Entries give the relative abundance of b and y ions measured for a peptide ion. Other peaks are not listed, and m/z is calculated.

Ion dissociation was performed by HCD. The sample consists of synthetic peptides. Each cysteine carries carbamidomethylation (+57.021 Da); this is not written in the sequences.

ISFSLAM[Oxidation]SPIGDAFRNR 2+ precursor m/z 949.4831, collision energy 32
175.119 222 y_1
523.281 222 y_9²⁺
566.797 111 y_10²⁺
663.369 999 y_5
1045.554 111 y_9

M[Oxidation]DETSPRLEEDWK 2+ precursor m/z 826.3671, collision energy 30
147.113 281 y_1
263.070 141 b_2
333.192 999 y_2
392.112 127 b_3
448.219 70 y_3
493.160 14 b_4
577.262 84 y_4
580.291 14 y_9²⁺
630.815 42 y_10²⁺
695.336 169 y_11²⁺
752.849 14 y_12²⁺
819.388 14 y_6
1072.542 113 y_8
1075.472 56 b_9
1159.574 56 y_9
1204.515 42 b_10
1260.622 84 y_10
1319.542 464 b_11
1389.664 14 y_11
1505.621 56 b_12

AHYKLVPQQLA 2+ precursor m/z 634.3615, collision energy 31
203.139 220 y_2
209.103 699 b_2
331.198 170 y_3
372.167 260 b_3
405.237 50 b_7²⁺
469.266 260 b_8²⁺
500.262 110 b_4
533.296 999 b_9²⁺
556.309 699 y_5
589.838 300 b_10²⁺
598.843 40 y_10²⁺
613.346 310 b_5
655.377 50 y_6
712.414 979 b_6
809.467 30 b_7
896.556 50 y_8
937.525 270 b_8
1059.620 170 y_9
1065.584 180 b_9

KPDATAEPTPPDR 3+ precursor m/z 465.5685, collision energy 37
175.119 470 y_1
226.155 50 b_2
242.629 310 y_4²⁺
290.146 40 y_2
341.182 40 b_3
387.199 400 y_3
412.219 50 b_4
484.251 999 y_4
513.267 110 b_5
584.304 290 b_6
585.299 160 y_5
682.352 190 y_6
713.346 450 b_7

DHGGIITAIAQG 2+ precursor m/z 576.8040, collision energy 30
204.098 420 y_2
253.093 60 b_2
275.135 250 y_3
297.156 20 b_6²⁺
347.680 40 b_7²⁺
367.136 60 b_4
383.198 240 b_8²⁺
388.219 20 y_4
439.740 220 b_9²⁺
459.256 10 y_5
475.259 60 b_10²⁺
480.220 230 b_5
593.304 230 b_6
765.389 999 b_8
843.493 20 y_9
878.473 529 b_9
949.510 290 b_10